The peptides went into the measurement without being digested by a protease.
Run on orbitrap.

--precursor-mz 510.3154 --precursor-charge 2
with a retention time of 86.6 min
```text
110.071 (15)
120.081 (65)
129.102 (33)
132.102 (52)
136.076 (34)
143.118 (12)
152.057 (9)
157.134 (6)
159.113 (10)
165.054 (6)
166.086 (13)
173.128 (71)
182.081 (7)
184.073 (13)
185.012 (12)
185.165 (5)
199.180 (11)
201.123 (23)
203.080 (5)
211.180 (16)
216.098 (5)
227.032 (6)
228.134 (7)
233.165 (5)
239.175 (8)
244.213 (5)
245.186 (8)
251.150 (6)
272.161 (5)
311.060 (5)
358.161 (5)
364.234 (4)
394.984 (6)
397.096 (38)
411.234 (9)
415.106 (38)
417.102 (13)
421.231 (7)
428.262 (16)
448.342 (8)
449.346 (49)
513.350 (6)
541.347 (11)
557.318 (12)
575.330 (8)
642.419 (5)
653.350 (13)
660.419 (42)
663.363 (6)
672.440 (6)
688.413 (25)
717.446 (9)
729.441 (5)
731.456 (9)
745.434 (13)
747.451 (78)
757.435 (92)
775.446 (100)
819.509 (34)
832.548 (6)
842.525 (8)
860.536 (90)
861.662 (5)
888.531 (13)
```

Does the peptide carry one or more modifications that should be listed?
No, none.

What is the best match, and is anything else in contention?
SLARIFSIL [almost certain]

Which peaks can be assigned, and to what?
F immonium 120.081
y(1) 132.102
a(2) 173.128
b(2) 201.123
y(2) 245.186
b(3) 272.161
b(4)-NH3 411.234
b(4) 428.262
a(5) 513.350
b(5) 541.347
a(6) 660.419
b(6) 688.413
a(7) 747.451
b(7)-H2O 757.435
b(7) 775.446
y(7) 819.509
a(8) 860.536
b(8) 888.531

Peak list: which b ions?
b2, b3, b4, b5, b6, b7 and b8.

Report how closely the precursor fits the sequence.
Computed m/z 510.3160, giving -1.2 ppm error.